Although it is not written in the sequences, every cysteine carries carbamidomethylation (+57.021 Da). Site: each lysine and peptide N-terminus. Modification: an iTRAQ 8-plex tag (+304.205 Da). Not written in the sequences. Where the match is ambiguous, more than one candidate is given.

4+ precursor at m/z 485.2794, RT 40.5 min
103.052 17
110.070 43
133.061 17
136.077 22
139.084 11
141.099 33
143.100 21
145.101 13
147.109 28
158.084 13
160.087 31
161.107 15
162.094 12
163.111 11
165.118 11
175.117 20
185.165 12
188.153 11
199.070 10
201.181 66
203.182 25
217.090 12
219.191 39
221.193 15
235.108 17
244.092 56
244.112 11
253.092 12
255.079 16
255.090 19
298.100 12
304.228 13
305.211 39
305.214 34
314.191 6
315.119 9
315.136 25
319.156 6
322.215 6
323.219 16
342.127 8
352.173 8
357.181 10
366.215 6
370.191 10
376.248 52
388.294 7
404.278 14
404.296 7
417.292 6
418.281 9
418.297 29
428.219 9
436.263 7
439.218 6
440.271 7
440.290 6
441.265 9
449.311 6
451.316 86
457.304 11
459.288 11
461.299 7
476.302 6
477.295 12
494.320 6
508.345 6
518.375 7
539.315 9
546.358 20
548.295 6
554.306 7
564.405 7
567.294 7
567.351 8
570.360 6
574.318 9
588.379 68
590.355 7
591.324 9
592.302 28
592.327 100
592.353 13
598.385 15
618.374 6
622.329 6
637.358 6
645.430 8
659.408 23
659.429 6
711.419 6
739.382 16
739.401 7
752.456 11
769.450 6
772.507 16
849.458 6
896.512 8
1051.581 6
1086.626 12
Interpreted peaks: Imm-H 110.070, whole tag 305.214, b1 376.248, a2 449.311, y1 451.316, b2-H2O 459.288, b2 477.295, b3-H2O 574.318, y2 588.379, b3 592.327, y3 659.408, b4 739.401, y4 772.507, y7 1086.626
Hits:
#1 ATDFIDQALAHK (very strong, 99%)
Elemental formula: C73[13C]14H140N22[15N]2O25 | Mass error: +2.7 ppm | Backbone bonds with an ion: 9 of 11 | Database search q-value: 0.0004 | Species: Mus musculus | Order not fixed by the main ion series: D6-A8

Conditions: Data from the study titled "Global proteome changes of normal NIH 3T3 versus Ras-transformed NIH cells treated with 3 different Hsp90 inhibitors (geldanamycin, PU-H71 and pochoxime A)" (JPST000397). organism=Mus musculus. The sample: material: cultured fibroblast cells; time: 24 h treatment; medium: DMEM with 10% fetal bovine serum; mixed in run: normal NIH-3T3 and Ras-transformed NIH-3T3 cells treated with vehicle (DMSO), geldanamycin, PU-H71 or pochoxime A. For digestion, trypsin was used. The instrument was TripleTOF 5600.